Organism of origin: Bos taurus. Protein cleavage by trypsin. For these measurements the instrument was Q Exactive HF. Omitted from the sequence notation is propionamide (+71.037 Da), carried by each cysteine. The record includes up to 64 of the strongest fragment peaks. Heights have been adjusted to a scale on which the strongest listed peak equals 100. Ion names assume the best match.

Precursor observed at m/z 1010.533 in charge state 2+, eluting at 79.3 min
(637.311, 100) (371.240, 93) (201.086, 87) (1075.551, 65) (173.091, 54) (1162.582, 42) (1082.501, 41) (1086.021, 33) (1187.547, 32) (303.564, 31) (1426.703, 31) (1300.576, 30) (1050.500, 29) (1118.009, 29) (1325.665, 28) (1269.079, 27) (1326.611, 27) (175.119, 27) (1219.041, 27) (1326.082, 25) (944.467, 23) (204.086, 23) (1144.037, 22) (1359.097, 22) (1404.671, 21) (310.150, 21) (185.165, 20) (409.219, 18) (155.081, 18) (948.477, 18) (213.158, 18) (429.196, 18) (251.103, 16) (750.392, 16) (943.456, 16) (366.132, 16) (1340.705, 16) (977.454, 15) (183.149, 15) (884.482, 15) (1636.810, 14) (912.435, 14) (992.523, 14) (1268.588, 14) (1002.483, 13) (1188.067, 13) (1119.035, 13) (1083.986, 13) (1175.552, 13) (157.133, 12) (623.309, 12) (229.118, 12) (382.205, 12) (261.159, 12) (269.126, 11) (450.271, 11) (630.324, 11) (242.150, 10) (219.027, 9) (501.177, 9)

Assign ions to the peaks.
y3: 310.150
y4: 409.219
y6: 637.311
y7: 750.392
y10: 1075.551
y11: 1162.582
y12: 1325.665
y13: 1426.703
y15: 1636.810
b2: 213.158
a2: 185.165
int NGPI: 382.205

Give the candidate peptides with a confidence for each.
{"IVNGPITYSPDILPMVGPH": "99%"}

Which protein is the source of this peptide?
Dimethylglycine dehydrogenase (DMGDH, F1MDJ6), residues 367 to 385.

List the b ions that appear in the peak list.
b2.

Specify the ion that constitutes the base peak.
Peak at m/z 637.311, assigned y6: the last 6 residues (PMVGPH), charge 1+.

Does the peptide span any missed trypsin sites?
None present.